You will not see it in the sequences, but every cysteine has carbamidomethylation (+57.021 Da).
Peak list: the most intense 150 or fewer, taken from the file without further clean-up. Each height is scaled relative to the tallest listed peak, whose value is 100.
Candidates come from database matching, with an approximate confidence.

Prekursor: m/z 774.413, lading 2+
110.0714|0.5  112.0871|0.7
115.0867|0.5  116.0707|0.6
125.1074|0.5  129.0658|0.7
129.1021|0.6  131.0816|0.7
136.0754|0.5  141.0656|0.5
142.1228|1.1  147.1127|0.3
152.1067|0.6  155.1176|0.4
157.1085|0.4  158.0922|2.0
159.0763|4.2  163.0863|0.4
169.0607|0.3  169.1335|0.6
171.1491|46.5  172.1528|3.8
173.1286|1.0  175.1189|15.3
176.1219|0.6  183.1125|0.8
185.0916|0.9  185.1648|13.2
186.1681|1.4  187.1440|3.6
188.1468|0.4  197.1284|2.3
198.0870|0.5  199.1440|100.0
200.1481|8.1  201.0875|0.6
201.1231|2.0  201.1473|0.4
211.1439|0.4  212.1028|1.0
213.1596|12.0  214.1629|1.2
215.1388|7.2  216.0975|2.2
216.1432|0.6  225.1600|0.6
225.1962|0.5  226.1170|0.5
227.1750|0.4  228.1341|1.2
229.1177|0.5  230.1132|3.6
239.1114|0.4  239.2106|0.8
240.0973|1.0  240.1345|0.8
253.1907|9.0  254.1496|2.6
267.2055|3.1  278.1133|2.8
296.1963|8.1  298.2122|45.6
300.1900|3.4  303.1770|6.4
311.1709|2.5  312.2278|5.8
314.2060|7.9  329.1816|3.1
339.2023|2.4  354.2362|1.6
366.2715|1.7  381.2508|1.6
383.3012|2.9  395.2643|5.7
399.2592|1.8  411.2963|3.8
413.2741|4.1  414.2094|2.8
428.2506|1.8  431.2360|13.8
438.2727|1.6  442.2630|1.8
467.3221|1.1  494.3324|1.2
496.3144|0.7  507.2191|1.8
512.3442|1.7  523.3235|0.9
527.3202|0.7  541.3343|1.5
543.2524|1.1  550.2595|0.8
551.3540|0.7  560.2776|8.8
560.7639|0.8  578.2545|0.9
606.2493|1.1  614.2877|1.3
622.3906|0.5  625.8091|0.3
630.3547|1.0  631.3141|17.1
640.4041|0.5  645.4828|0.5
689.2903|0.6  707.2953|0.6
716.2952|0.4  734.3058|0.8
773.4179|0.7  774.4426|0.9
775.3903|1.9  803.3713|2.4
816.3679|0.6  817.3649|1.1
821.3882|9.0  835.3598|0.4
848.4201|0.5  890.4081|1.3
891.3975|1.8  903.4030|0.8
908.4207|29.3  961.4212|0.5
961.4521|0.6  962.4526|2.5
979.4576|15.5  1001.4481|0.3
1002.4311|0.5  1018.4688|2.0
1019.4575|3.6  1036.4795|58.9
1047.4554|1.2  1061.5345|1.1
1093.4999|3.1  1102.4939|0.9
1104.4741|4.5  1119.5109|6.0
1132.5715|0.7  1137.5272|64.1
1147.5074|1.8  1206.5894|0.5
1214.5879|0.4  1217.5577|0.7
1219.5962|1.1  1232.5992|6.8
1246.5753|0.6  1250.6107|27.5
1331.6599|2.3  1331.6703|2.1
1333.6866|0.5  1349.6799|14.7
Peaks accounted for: 175.1189 y_1 +R | 303.1770 y_2 +Q | 431.2360 y_3 +Q | 560.2776 y_4 +E | 631.3141 y_5 +A | 821.3882 y_6 +W[+3.9949] | 908.4207 y_7 +S | 979.4576 y_8 +A | 1036.4795 y_9 +G | 1137.5272 y_10 +T | 1250.6107 y_11 +L | 625.8091 y_11^2+ | 1349.6799 y_12 +V | 199.1440 b_2 +VV | 298.2122 b_3 +V | 411.2963 b_4 +L | 512.3442 b_5 +T | 640.4041 b_7 +GA | 157.1085 y_1-H2O | 158.0922 y_1-NH3 | 414.2094 y_3-NH3 | 543.2524 y_4-NH3 | 614.2877 y_5-NH3 | 803.3713 y_6-H2O | 890.4081 y_7-H2O | 891.3975 y_7-NH3 | 961.4521 y_8-H2O | 1018.4688 y_9-H2O | 1019.4575 y_9-NH3 | 1119.5109 y_10-H2O | 1232.5992 y_11-H2O | 1331.6703 y_12-H2O | 494.3324 b_5-H2O | 551.3540 b_6-H2O | 622.3906 b_7-H2O | 171.1491 a_2 | 383.3012 a_4 | 129.0658 int(GA) | 131.0816 int(TG-CO) | 141.0656 int(TG-H2O) | 159.0763 int(TG) | 185.1648 int(VL-CO) | 187.1440 int(LT-CO) | 197.1284 int(LT-H2O) | 198.0870 int(GAS-H2O) | 201.0875 int(AE) | 212.1028 int(TGA-H2O) | 213.1596 int(VL) | 215.1388 int(LT) | 216.0975 int(GAS) | 230.1132 int(TGA) | 278.1133 int(SW[+3.9949]) | 296.1963 int(VLT-H2O) | 312.2278 int(VVL) | 314.2060 int(VLT) | 413.2741 int(VVLT) | 112.0871 imm. R-NH3 | 172.1528 a_2 13C | 176.1219 y_1 13C | 186.1681 int(VL-CO) 13C | 188.1468 int(LT-CO) 13C | 200.1481 b_2 13C | 214.1629 int(VL) 13C | 216.1432 int(LT) 13C
Shortlist: {"VVVLTGASW[+3.9949]AEQQR": "90%"}
Chemical formula: C67H110N20O22
Theoretical neutral mass: 1546.8104 Da
Backbone bonds with an ion: 12 of 13
Taxon: Spodoptera frugiperda

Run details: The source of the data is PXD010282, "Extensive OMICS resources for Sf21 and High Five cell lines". The study's record names Spodoptera frugiperda and Trichoplusia ni. Cleavage enzyme: trypsin. Note that fragments of known charge are reported as if singly charged.